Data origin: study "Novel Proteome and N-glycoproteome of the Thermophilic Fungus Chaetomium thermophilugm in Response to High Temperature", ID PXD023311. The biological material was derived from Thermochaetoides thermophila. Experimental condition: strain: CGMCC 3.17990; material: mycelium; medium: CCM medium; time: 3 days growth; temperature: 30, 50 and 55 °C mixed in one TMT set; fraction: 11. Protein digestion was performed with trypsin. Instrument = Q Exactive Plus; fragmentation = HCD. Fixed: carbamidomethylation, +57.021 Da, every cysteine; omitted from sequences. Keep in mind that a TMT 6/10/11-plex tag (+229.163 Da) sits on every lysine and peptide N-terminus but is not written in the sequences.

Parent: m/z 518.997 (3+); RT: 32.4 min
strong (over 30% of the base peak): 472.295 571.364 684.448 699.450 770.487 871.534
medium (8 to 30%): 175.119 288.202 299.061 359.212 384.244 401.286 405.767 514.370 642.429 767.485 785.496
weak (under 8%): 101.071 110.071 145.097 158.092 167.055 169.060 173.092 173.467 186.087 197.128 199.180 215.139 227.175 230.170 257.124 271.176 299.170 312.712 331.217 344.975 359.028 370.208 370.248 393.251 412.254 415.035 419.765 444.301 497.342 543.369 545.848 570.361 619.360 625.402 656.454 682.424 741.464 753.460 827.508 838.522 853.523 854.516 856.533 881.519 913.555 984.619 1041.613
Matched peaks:
  175.119 y(1)
  288.202 y(2)
  401.286 y(3)
  514.370 y(4)
  642.429 y(5)
  699.450 y(6)
  770.487 y(7)
  871.534 y(8)
  984.619 y(9)
  359.212 b(1)
  472.295 b(2)
  571.364 b(3)
  684.448 b(4)
  785.496 b(5)
  856.533 b(6)
  913.555 b(7)
  1041.613 b(8)
  158.092 y(1)-NH3
  271.176 y(2)-NH3
  497.342 y(4)-NH3
  625.402 y(5)-NH3
  682.424 y(6)-NH3
  753.460 y(7)-NH3
  853.523 y(8)-H2O
  854.516 y(8)-NH3
  767.485 b(5)-H2O
  838.522 b(6)-H2O
  331.217 a(1)
  444.301 a(2)
  543.369 a(3)
  656.454 a(4)
  145.097 int. TA-CO
  173.092 int. TA
  186.087 int. GQ
  197.128 int. LT-H2O
  199.180 int. LI-CO
  215.139 int. LT
  227.175 int. LI
  257.124 int. AGQ
  299.170 int. GQL
  370.208 int. AGQL
  412.254 int. GQLI
  101.071 Imm-Q
  230.170 tag ion
Suggested sequence: EIVLTAGQLILR (0.99)
Modified residues: only the fixed ones
Formula: C68[13C]4H128N17[15N]O19
Matched intensity: 88%
Backbone bonds with an ion: 11 of 11
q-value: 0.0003
Source protein: Small ribosomal subunit protein bS6m (CTHT_0072210, G0SFU9)
Residues: 19-30
Species: Chaetomium thermophilum
Precursor neutral mass: 1553.969 Da